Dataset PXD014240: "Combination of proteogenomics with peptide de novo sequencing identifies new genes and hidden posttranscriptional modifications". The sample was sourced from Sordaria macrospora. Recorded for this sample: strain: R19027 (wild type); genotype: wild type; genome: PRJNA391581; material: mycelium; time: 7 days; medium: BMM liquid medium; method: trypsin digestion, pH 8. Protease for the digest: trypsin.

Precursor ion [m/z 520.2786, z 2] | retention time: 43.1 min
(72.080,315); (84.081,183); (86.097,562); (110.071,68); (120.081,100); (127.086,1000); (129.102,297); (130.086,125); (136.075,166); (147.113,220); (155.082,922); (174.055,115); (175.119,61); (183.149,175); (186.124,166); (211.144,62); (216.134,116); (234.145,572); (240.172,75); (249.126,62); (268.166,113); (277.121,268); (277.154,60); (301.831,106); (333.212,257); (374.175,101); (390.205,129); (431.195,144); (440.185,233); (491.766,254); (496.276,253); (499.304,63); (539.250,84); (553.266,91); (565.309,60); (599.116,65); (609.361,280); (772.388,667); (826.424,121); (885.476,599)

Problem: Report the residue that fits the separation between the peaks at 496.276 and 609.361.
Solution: The spacing comes out at 113.085. That corresponds to leucine or isoleucine (L/I), residue mass 113.084.

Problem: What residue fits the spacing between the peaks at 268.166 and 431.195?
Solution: With a residue mass of 163.030, methionine (M) with dioxidation matches the gap of 163.029.

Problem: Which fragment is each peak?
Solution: 127.086 a2, 155.082 b2, 772.388 y6, 885.476 y7, 234.145 y2, 86.097 L/I immonium, 72.080 V immonium, 129.102 y1-H2O, 609.361 y5, 277.121 int(LM[Dioxidation]), 333.212 y3, 491.766 y8++, 496.276 y4, 440.185 int(M[Dioxidation]LY), 147.113 y1, 84.081 K-NH3 immonium, 183.149 int(PL-CO), 136.075 Y immonium, 431.195 b4, 390.205 int(LM[Dioxidation]L), 130.086 y1-NH3, 216.134 y2-H2O, 268.166 b3, 374.175 int(PLM[Dioxidation]), 553.266 int(LM[Dioxidation]LY), 539.250 int(M[Dioxidation]LYV), 240.172 a3, 211.144 int(PL), 249.126 int(LM[Dioxidation]-CO), 277.154 int(LY)

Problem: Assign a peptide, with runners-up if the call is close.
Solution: {"GPLM[Dioxidation]LYVSK": "90%"}

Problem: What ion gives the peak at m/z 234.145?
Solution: m/z 234.145 is labelled y2, which refers to the last 2 residues (SK), charge 1+.